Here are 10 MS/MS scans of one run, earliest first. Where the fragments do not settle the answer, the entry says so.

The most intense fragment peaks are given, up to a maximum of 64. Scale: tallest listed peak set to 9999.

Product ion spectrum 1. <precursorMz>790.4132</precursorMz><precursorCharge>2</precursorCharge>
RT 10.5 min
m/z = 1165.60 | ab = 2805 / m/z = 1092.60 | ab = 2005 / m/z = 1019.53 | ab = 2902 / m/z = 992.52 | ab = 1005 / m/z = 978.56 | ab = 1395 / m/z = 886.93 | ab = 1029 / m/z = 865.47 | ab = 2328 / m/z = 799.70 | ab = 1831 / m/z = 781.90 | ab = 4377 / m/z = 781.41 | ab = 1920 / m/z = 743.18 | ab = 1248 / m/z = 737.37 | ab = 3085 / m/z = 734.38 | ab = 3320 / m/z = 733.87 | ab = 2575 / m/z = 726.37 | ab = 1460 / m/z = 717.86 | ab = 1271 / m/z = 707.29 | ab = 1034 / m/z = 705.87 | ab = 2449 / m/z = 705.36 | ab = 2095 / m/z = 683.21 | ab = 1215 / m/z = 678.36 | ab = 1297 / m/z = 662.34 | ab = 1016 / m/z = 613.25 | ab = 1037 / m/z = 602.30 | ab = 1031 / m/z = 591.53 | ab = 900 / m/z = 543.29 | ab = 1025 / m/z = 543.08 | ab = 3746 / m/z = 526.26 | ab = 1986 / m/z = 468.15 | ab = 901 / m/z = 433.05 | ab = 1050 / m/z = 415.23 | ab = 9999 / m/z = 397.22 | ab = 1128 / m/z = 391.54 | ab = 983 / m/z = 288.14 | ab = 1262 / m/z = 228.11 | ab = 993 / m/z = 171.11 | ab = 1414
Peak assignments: y5 at 415.23 | y6 at 543.29 | y7 at 737.37 | y8 at 865.47 | y9 at 978.56 | y10 at 1092.60 | y13++ at 705.36 | y14++ at 733.87 | b2 at 171.11 | b10 at 1165.60 | y6-NH3 at 526.26 | b9-H2O at 1019.53 | p-H2O++ at 781.41 | p-NH3++ at 781.90 | y14++ iso1 at 734.38
Interpretation: IGSTENLKH(cam)QPGGGK
Est. probability: 0.70
Other contenders: something unlisted 0.30

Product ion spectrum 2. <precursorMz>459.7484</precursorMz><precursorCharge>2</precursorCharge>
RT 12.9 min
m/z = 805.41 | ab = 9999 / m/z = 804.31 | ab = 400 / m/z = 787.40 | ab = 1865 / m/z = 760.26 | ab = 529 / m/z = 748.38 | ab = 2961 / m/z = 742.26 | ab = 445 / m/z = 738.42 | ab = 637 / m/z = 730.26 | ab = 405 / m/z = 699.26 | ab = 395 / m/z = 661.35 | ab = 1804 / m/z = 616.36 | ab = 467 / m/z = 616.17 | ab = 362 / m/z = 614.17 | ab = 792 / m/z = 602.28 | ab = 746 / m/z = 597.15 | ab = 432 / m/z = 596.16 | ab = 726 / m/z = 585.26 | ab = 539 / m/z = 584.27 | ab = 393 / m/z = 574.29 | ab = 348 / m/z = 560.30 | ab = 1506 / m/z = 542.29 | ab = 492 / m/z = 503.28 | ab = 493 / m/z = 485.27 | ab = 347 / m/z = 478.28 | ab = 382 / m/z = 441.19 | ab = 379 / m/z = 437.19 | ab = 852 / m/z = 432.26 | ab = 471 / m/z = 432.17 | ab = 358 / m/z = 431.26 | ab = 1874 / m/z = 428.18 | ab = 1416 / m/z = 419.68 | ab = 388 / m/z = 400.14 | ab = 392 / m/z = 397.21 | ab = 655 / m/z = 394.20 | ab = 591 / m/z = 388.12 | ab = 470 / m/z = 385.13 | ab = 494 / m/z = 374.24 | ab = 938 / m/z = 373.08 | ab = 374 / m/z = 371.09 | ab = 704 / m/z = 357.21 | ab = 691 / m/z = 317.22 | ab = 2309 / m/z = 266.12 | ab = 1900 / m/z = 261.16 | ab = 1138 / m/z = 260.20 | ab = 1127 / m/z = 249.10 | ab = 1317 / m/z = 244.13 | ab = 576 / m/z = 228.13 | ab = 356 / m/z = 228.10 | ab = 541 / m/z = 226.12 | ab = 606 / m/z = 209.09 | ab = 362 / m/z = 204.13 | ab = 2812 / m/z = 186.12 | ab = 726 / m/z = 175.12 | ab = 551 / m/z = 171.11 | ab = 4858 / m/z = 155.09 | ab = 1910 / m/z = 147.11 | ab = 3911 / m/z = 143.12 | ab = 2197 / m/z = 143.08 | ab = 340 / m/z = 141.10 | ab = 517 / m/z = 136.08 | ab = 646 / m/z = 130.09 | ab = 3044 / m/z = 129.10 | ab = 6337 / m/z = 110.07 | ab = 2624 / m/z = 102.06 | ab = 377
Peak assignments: y1 at 147.11 | y2 at 260.20 | y3 at 374.24 | y4 at 560.30 | y5 at 661.35 | y6 at 748.38 | y7 at 805.41 | b2 at 171.11 | y1-H2O at 129.10 | y1-NH3 at 130.09 | y3-NH3 at 357.21 | y4-H2O at 542.29 | y7-H2O at 787.40 | y7-H2O++ at 394.20 | a2 at 143.12 | int. NL at 228.13 | int. GSTE(cam) at 432.17
Interpretation: IGSTE(cam)NLK
Est. probability: 0.70
Other contenders: something unlisted 0.30

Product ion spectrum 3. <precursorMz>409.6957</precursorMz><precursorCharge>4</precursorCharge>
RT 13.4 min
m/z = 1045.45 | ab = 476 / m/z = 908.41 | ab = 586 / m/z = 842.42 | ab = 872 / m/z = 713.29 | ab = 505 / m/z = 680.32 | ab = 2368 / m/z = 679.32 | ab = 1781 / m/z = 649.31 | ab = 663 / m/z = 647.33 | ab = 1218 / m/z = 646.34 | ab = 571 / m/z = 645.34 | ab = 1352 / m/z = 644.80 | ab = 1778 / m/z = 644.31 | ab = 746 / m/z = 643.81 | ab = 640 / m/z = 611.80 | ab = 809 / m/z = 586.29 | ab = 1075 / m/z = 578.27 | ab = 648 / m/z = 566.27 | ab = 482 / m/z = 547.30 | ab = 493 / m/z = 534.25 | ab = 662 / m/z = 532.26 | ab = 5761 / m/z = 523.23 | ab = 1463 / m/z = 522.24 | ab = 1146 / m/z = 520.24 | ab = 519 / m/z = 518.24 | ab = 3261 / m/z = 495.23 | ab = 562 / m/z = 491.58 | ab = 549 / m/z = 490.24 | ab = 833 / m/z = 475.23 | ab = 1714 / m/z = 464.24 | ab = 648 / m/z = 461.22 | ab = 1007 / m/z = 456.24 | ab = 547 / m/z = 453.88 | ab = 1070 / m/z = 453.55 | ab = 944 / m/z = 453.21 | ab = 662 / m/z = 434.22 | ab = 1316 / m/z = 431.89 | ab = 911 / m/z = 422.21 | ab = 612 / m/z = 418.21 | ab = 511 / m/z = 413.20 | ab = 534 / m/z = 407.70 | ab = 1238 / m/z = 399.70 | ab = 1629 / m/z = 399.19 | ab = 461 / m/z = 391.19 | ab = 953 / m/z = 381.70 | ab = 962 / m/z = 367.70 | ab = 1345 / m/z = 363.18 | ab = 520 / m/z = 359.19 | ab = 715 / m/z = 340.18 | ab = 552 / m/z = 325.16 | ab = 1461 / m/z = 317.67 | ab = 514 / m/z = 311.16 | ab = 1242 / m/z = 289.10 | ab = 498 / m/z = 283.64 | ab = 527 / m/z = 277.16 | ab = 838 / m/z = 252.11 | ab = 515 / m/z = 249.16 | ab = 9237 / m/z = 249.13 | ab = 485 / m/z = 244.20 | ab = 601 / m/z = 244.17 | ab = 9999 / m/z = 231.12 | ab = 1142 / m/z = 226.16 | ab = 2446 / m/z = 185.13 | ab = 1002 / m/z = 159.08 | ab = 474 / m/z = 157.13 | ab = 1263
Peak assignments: y2 at 244.17 | y4 at 461.22 | y5 at 518.24 | y8 at 908.41 | y9 at 1045.45 | y9++ at 523.23 | y11++ at 644.80 | y12++ at 680.32 | y12+++ at 453.88 | y13+++ at 491.58 | b2 at 277.16 | b7 at 842.42 | y2-H2O at 226.16 | b7-NH3++ at 413.20 | a2 at 249.16 | int. IA-CO at 157.13 | int. IA at 185.13 | int. HN at 252.11
Interpretation: YIADKHNM(diox)LGGC(cam)PK
Est. probability: 0.90
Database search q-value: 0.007

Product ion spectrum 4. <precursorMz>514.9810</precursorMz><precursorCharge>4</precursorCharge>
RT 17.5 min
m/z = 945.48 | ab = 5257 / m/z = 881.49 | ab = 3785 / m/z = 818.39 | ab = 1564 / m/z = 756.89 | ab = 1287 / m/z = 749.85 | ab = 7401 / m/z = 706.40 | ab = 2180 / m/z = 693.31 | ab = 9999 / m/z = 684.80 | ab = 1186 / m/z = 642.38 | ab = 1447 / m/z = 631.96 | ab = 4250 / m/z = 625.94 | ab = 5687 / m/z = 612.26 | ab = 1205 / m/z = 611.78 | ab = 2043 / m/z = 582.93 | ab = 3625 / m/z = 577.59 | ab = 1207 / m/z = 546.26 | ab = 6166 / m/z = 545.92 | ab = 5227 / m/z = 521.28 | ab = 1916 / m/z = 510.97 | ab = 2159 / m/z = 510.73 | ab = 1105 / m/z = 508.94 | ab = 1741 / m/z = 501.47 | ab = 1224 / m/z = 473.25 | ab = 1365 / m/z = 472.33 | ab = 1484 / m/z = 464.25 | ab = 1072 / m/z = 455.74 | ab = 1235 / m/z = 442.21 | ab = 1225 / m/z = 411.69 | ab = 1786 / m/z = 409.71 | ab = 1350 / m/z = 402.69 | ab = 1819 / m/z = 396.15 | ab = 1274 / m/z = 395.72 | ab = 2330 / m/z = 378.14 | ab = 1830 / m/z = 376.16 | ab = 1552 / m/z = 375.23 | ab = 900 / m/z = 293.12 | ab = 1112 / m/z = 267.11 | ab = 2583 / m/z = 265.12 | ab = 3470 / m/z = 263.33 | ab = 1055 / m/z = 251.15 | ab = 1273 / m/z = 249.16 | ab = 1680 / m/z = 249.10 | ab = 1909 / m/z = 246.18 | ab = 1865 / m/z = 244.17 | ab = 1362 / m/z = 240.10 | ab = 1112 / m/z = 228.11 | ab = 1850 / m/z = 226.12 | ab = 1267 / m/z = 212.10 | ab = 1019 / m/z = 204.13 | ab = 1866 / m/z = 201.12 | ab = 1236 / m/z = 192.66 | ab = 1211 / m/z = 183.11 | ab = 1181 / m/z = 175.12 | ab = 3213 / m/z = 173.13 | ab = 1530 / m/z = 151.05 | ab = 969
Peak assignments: y1 at 175.12 | y3 at 521.28 | y6++ at 411.69 | y9++ at 611.78 | y10++ at 693.31 | y11++ at 749.85 | y12++ at 818.39 | y12+++ at 545.92 | y14+++ at 631.96 | b2 at 293.12 | y2-NH3 at 376.16 | y6-H2O++ at 402.69 | y10-NH3++ at 684.80 | a2 at 265.12 | p-NH3++++ at 510.73 | int. EEH-H2O at 378.14 | int. EEH at 396.15 | p-NH3++++ iso1 at 510.97 | y12+++ iso1 at 546.26
Interpretation: YEEHLYERDEGDKW(diox)R
Est. probability: 0.90
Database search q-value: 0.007

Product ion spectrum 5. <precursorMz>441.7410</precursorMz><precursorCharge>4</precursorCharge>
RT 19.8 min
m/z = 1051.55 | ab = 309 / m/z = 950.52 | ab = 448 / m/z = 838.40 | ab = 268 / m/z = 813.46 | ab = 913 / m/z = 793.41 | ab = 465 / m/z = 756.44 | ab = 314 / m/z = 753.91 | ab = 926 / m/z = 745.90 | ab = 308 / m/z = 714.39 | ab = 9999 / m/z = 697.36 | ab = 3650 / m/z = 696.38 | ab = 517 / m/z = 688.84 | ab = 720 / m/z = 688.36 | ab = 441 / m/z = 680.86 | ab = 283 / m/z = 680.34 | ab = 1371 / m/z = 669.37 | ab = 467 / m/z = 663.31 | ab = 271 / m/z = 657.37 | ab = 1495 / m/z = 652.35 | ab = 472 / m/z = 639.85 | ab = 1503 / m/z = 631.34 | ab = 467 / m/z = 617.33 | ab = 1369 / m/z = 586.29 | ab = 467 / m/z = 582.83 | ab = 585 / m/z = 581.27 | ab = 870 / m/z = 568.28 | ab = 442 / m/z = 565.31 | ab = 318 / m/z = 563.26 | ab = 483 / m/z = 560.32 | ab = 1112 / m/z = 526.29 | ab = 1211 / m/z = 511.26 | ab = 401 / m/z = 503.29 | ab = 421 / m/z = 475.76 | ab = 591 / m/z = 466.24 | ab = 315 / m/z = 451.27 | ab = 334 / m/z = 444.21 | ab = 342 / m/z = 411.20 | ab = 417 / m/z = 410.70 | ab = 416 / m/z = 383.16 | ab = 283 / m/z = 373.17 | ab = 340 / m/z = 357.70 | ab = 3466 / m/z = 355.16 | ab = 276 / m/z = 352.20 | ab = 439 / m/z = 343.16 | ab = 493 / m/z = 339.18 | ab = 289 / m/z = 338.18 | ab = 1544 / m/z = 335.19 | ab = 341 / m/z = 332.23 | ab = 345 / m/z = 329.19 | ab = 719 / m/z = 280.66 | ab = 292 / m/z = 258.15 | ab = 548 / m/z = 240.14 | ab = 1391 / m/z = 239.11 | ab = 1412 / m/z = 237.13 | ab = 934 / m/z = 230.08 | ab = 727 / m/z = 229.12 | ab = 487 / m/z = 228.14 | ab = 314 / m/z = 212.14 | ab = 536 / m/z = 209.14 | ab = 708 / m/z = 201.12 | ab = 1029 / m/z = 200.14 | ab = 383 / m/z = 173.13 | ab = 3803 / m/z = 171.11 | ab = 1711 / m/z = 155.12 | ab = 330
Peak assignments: no ion series assigned
Interpretation: unassigned

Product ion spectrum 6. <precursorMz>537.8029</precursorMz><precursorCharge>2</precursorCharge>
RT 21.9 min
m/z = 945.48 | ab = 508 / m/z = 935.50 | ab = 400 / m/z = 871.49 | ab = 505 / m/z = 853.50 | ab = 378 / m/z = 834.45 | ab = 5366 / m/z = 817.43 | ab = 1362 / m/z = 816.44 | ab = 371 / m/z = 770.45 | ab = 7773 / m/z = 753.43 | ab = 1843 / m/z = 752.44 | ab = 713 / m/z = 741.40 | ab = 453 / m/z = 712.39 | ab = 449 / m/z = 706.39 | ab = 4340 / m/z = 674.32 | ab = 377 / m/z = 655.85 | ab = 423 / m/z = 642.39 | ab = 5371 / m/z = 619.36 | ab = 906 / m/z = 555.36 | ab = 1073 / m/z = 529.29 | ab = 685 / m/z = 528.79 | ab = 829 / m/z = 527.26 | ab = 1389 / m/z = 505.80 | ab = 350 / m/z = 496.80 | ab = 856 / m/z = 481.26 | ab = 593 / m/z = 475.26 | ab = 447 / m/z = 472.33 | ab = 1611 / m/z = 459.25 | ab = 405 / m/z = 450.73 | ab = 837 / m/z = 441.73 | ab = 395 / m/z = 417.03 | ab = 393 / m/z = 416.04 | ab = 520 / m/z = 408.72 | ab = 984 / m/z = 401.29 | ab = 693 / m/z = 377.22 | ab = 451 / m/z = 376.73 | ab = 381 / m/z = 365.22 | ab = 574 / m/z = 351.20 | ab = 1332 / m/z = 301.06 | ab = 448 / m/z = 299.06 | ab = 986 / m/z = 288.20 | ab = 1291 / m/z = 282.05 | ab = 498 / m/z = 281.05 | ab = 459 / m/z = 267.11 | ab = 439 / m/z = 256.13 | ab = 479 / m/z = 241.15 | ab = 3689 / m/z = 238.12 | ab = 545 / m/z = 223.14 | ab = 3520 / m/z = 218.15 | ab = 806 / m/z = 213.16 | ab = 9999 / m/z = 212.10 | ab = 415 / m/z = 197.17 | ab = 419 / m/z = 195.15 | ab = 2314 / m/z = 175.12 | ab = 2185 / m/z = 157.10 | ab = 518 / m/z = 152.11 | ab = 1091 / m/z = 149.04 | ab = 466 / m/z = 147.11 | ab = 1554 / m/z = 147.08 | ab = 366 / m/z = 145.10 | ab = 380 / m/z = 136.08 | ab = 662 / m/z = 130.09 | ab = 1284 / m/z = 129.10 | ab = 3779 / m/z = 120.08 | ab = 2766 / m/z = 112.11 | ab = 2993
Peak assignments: y1 at 175.12 | y2 at 288.20 | y3 at 401.29 | y4 at 472.33 | y5 at 619.36 | y6 at 706.39 | y7 at 834.45 | y8 at 935.50 | b2 at 241.15 | b6 at 674.32 | y5-CH4SO at 555.36 | y6-CH4SO at 642.39 | y7-CH4SO at 770.45 | y7-H2O at 816.44 | y7-NH3 at 817.43 | y7-H2O++ at 408.72 | y8-H2O++ at 459.25 | b2-H2O at 223.14 | b3-H2O at 351.20 | a1 at 112.11 | a2 at 213.16 | p-CH4SO++ at 505.80 | p-H2O++ at 528.79 | p-NH3++ at 529.29
Interpretation: (+26)-LTQSM(ox)AIIR
Est. probability: 0.80
Other contenders: something unlisted 0.20

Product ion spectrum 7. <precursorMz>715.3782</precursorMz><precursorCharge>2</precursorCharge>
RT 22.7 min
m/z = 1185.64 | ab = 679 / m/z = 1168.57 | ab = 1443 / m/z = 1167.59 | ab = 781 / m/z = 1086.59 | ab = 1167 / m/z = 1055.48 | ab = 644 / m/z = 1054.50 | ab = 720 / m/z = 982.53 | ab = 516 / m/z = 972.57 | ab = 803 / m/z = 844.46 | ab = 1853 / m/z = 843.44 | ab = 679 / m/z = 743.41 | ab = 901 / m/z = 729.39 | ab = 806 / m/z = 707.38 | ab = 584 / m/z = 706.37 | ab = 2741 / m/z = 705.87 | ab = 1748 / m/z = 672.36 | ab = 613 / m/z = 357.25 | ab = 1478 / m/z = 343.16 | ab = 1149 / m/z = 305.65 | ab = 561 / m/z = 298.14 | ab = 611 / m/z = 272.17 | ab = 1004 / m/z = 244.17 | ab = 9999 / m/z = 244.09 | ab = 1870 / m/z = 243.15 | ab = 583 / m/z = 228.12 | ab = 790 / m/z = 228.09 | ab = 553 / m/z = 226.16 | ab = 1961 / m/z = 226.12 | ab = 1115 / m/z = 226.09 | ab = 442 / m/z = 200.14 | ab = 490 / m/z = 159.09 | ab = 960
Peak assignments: y2 at 244.17 | y3 at 357.25 | y5 at 672.36 | y6 at 743.41 | y7 at 844.46 | y8 at 972.57 | y9 at 1086.59 | y10 at 1185.64 | b2 at 244.09 | b3 at 343.16 | y2-H2O at 226.16 | b9-H2O at 1054.50 | b9-NH3 at 1055.48 | b10-H2O at 1167.59 | b10-NH3 at 1168.57 | p-H2O++ at 705.87 | p-NH3++ at 706.37 | int. NK at 243.15 | imm W at 159.09
Interpretation: QDVNKTAWELPK selected as M+1
Est. probability: 0.99
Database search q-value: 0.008

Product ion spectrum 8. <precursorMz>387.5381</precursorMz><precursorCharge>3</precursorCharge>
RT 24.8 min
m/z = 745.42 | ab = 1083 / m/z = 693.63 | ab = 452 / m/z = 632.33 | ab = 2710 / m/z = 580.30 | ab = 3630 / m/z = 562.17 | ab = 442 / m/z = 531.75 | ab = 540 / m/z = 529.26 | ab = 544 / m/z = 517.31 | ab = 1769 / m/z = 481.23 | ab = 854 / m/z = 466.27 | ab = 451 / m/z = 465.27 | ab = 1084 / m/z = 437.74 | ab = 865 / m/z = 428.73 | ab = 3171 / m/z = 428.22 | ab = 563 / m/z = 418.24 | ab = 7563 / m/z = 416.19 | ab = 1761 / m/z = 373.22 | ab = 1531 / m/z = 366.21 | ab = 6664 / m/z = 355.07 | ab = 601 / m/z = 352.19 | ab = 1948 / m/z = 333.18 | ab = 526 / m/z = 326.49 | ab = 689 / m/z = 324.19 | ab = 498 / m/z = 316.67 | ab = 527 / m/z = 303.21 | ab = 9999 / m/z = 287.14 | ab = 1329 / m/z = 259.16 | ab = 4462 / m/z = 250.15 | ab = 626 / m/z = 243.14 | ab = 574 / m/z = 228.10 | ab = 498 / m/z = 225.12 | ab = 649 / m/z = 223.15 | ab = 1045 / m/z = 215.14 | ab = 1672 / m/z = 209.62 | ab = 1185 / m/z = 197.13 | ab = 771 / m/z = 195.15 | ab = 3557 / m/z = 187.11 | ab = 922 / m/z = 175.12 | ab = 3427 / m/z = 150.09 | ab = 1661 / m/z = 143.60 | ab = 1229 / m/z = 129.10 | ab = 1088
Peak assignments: y1 at 175.12 | y2 at 303.21 | y3 at 418.24 | y3++ at 209.62 | y4 at 517.31 | y4++ at 259.16 | y5 at 632.33 | y5++ at 316.67 | y6 at 745.42 | y6++ at 373.22 | y7++ at 437.74 | b2 at 287.14 | b3 at 416.19 | y2-NH3++ at 143.60 | y4-H2O++ at 250.15 | y7-H2O++ at 428.73 | b2-CH4SO at 223.15 | b3-CH4SO at 352.19 | b5-CH4SO at 580.30 | p-CH4SO+++ at 366.21 | int. LE-CO at 215.14 | int. LE-H2O at 225.12 | int. LE at 243.14
Interpretation: (+26)-M(ox)LELDVDKR
Est. probability: 0.85
Other contenders: something unlisted 0.15
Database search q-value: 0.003

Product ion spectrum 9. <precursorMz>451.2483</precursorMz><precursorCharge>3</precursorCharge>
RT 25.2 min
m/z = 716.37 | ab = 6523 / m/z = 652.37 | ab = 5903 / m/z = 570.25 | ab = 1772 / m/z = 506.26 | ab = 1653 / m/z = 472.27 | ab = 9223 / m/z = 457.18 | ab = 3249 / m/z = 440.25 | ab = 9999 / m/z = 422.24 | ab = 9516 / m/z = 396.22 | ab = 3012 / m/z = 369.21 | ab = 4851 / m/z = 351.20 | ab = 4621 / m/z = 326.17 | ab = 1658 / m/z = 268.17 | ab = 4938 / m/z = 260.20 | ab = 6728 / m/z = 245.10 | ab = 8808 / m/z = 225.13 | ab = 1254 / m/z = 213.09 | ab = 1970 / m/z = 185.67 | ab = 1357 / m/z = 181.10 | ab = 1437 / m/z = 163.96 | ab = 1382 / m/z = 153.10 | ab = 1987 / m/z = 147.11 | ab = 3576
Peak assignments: y1 at 147.11 | y2 at 260.20 | y4 at 472.27 | y6 at 716.37 | b2 at 268.17 | b3 at 369.21 | b4 at 440.25 | y6-CH4SO at 652.37 | b3-H2O at 351.20 | b4-H2O at 422.24 | int. PD at 213.09 | int. PM(ox) at 245.10 | int. PDL at 326.17 | int. PM(ox)PDL at 570.25
Interpretation: (+26)-LQTAPVPM(ox)PDLK
Est. probability: 0.80
Other contenders: (+26)-LQTAPVP(ox)MPDLK 0.05

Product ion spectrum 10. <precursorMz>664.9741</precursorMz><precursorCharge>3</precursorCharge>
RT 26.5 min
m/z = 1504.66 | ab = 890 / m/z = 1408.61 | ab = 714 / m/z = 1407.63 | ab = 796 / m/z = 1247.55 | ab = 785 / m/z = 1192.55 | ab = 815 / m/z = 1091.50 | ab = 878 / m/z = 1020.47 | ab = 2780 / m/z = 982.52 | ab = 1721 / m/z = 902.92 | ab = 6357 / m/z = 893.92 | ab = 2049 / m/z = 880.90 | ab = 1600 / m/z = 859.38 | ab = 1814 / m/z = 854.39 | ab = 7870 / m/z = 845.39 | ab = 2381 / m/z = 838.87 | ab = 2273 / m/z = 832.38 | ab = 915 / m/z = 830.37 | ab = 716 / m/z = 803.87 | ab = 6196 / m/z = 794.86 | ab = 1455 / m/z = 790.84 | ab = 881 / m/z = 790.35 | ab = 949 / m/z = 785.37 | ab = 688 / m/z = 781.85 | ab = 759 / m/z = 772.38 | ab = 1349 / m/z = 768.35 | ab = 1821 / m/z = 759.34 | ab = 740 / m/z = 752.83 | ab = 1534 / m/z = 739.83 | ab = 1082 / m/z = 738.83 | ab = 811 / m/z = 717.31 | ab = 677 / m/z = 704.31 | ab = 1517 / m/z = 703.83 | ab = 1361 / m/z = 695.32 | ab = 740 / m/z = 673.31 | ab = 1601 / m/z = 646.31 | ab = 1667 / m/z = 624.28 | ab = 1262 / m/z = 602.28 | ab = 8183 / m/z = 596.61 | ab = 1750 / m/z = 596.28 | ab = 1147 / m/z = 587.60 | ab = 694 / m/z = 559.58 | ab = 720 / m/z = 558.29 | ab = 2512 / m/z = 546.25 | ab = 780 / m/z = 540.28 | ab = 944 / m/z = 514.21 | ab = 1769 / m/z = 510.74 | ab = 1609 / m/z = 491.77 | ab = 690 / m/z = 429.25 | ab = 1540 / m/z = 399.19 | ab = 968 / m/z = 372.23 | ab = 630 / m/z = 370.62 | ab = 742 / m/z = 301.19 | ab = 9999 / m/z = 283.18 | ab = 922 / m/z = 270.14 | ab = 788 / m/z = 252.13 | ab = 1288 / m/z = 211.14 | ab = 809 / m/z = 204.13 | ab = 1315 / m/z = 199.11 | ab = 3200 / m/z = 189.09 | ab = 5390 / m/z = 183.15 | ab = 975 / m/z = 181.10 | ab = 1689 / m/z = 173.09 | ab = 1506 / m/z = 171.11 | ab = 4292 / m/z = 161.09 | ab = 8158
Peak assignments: no ion series assigned
Interpretation: unidentified

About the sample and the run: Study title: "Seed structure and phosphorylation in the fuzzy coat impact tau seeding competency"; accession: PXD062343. Sample source (organism): Homo sapiens. The study asks how tau filament core structure and phosphorylation of the disordered fuzzy coat affect tau seeding in primary neurons and mice. For the proteomics part, tau was phosphorylated in vitro with single kinases (CK1 delta, GSK3 beta, SAPK4) or a combination of all three. Excised gel bands were analysed by LC-MS/MS to map phosphorylation sites against untreated tau, with one run per treatment. Conditions of this sample: treatment: SAPK4 (MAPK13) kinase. The protein sample was treated with trypsin for digestion. For these measurements the instrument was Orbitrap Exploris 480 and fragmentation was done by HCD.